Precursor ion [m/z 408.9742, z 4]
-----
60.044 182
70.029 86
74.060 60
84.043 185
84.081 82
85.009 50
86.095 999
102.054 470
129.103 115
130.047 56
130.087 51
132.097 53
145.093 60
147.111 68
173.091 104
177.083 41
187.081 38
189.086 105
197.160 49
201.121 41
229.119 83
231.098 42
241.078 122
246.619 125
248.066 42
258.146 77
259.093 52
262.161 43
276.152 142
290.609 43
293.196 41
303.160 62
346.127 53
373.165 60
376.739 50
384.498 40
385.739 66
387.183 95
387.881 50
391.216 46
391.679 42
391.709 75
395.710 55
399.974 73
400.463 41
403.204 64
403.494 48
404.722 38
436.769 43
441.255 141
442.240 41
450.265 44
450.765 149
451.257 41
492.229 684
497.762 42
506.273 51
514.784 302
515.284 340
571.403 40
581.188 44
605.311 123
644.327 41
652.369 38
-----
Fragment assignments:
  147.111 y1
  74.060 y1²⁺
  276.152 y2
  492.229 y4
  246.619 y4²⁺
  605.311 y5
  303.160 y5²⁺
  129.103 b2²⁺
  385.739 b7²⁺
  450.265 b8²⁺
  514.784 b9²⁺
  130.087 y1-NH3
  258.146 y2-H2O
  387.183 y3-H2O
  376.739 b7-H2O²⁺
  441.255 b8-H2O²⁺
  506.273 b9-NH3²⁺
  404.722 precursor-NH3⁴⁺
  173.091 int(TA)
  229.119 int(LD)
  231.098 int(EE-CO)
  259.093 int(EE)
  60.044 imm(S)
  84.043 imm(E-H2O)
  84.081 imm(K-NH3)
  86.095 imm(L/I)
  102.054 imm(E)
  515.284 b9²⁺ M+1
First choice: KKLDLTAEELSEEK
Assignment confidence: high, 99%
PTMs: none
Mass error: +3.6 ppm
Source protein: Malate dehydrogenase (L484_021433, W9RPQ1)
Location: 312-325
Precursor neutral mass: 1631.868 Da
Order not fixed by the main ion series: L3-A7, S11-E12

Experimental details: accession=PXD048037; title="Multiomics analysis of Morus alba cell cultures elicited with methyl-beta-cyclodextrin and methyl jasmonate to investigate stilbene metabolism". The sample comes from Morus alba. Experimental condition: material: suspension culture cells; extract: total protein, phenol extraction, tryptic digest. Protease used: trypsin. The peptide ions were fragmented by CID; the mass spectrometer was 6550 iFunnel Q-TOF LC/MS.